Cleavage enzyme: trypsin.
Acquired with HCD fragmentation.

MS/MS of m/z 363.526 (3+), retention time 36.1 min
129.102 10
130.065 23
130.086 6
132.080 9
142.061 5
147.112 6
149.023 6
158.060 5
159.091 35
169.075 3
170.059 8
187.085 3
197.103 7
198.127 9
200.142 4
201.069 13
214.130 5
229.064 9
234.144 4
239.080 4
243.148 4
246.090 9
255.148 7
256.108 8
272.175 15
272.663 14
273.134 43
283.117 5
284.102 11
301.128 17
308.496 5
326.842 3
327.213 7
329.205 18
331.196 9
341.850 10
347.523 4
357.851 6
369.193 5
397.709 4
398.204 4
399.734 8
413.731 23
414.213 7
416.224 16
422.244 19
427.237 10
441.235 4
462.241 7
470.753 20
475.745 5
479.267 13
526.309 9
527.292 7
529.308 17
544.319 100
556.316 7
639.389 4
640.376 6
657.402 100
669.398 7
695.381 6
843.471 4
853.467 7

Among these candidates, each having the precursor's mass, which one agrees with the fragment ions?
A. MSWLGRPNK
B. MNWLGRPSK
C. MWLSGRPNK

(B)
Per candidate, the matched b and y ions number 2 for A, 10 for B and 2 for C.

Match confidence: 99%
Assignments: y_1-H2O (129.102); y_1-NH3 (130.086); y_1 (147.112); Imm-W (159.091); int. GR (214.130); b_2-NH3 (229.064); y_2 (234.144); b_2 (246.090); y_5(2+) (272.663); int. NW-CO (273.134); int. NW (301.128); int. LGR (327.213); y_6(2+) (329.205); y_3 (331.196); parent-NH3(3+) (357.851); y_7-NH3(2+) (413.731); int. NWL (414.213); y_7(2+) (422.244); y_8-NH3(2+) (470.753); y_8(2+) (479.267); y_5-H2O (526.309); y_5-NH3 (527.292); y_5 (544.319); y_6-H2O (639.389); y_6-NH3 (640.376); y_6 (657.402)